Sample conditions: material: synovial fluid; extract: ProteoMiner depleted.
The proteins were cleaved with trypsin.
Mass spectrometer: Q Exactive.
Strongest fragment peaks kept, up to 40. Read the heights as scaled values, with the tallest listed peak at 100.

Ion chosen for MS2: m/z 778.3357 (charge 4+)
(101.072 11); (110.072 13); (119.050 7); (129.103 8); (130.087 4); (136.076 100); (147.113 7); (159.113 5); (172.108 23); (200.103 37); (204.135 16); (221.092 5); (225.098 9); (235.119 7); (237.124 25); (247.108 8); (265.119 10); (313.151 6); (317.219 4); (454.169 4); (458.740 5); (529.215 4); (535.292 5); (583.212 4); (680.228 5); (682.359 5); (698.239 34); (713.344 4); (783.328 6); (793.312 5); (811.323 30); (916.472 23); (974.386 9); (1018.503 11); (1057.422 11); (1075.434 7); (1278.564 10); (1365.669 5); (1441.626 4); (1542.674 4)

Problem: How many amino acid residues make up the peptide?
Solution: 28 amino acid residues.

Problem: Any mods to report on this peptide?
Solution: Yes - carbamidomethylation on C19.

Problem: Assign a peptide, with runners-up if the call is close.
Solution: {"HSGGDEDIYTYGSSVTYSC[+57.0215]DPHFSMIGK": 0.99}

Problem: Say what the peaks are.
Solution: 147.113 -> y1+ | 204.135 -> y2+ | 317.219 -> y3+ | 159.113 -> y3++ | 535.292 -> y5+ | 682.359 -> y6+ | 916.472 -> y8+ | 458.740 -> y8++ | 1278.564 -> y11+ | 1441.626 -> y12+ | 1542.674 -> y13+ | 225.098 -> b2+ | 454.169 -> b5+ | 583.212 -> b6+ | 698.239 -> b7+ | 811.323 -> b8+ | 974.386 -> b9+ | 1075.434 -> b10+ | 129.103 -> y1-H2O+ | 130.087 -> y1-NH3+ | 680.228 -> b7-H2O+ | 793.312 -> b8-H2O+ | 1057.422 -> b10-H2O+ | 529.215 -> b10-H2O++ | 783.328 -> a8+ | 221.092 -> internal YG | 235.119 -> internal PH | 237.124 -> internal YT-CO | 247.108 -> internal YT-H2O | 265.119 -> internal YT | 713.344 -> internal PHFSMI | 110.072 -> imm H | 136.076 -> imm Y

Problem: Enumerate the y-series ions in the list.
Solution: y1, y2, y3, y5, y6, y8, y11, y12 and y13.

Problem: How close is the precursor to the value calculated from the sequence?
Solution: Using the theoretical m/z of 778.3340, one obtains an error of +2.2 ppm.

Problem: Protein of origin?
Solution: Complement component 4 binding protein alpha (C4BPA, A0A3Q2HVB6), residues 303 to 330.